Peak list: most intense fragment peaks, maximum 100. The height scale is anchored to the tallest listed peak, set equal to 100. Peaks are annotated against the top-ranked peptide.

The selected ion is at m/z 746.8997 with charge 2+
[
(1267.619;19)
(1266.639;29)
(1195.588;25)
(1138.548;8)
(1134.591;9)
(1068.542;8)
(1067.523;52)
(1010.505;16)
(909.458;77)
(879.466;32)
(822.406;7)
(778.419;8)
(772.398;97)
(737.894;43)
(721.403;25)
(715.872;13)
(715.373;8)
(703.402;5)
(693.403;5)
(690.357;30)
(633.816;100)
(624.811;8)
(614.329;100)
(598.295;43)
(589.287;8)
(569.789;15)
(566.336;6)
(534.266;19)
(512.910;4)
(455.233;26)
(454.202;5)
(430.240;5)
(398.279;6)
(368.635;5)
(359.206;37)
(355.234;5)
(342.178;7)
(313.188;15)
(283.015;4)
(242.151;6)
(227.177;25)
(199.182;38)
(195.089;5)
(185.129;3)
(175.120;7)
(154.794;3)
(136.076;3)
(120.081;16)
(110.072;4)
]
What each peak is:
mz,ion
175.120,y1 +R
359.206,y3 +PS
430.240,y4 +A
614.329,y6 +PS
715.373,y7 +T
772.398,y8 +G
909.458,y9 +H
455.233,y9^2
1010.505,y10 +T
1067.523,y11 +G
534.266,y11^2
569.789,y12^2 +A
1195.588,y13 +G
598.295,y13^2
1266.639,y14 +A
633.816,y14^2
690.357,y15^2 +L
227.177,b2 +LL
355.234,b4 +AG
721.403,b8
778.419,b9 +G
879.466,b10 +T
1134.591,b13 +PSA
342.178,y3-17
589.287,y13-18^2
624.811,y14-18^2
566.336,b7-18
199.182,a2
693.403,a8
737.894,precursor-18^2
185.129,int. LA
195.089,int. HG
242.151,int. LAG
313.188,int. LAGA
110.072,immonium H
Sequences that fit:
* LLAGAGTHGTPSAPSR | 99%
Mods: none | Cleavages seen: 13 of 15 | Source protein: Pleckstrin homology domain-containing family G member 5 (PLEKHG5, O94827) | Protein's organism: Homo sapiens | Residues the ladder does not order: P11-S12, P14-S15

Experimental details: The sample derives from Homo sapiens. Which fragmentation method? HCD.